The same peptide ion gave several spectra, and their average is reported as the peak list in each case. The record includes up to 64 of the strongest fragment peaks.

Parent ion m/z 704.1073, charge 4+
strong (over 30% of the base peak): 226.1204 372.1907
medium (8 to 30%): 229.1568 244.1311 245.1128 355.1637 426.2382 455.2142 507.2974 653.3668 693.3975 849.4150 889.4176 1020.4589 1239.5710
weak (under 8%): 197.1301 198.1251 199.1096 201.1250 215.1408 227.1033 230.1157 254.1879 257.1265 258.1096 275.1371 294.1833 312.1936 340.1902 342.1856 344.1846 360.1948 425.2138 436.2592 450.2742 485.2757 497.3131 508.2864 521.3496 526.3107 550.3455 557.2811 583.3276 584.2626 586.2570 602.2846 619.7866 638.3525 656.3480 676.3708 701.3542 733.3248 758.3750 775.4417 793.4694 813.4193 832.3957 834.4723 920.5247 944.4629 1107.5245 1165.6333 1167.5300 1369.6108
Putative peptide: MPLEDFVGMFAMPTLNVPAVPAIPQQ
Confidence: very high, 99%
Mods: none | Backbone bonds with an ion: 13 of 25 | Order not fixed by the main ion series: M1-L3, E4-D5, A11-M12, P13-V17, P18-V20, P21-A22
Annotated peaks:
275.14: y2
372.19: y3
485.28: y4
653.37: y6
920.52: y9
342.19: b3
586.26: b5
733.32: b6
832.40: b7
889.42: b8
1020.46: b9
1167.53: b10
1369.61: b12
257.13: y2-18
258.11: y2-17
355.16: y3-17
197.13: internal VP
198.13: internal PQ-28
199.11: internal PT
215.14: internal TL
226.12: internal PQ
294.18: internal PTL-18
312.19: internal PTL
340.19: internal PLE
426.24: internal PTLN
436.26: internal PAVPA
455.21: internal PLED
507.30: internal PAIPQ
602.28: internal PLEDF
701.35: internal PLEDFV

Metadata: Taxon: Escherichia coli. Fragmentation technique: HCD.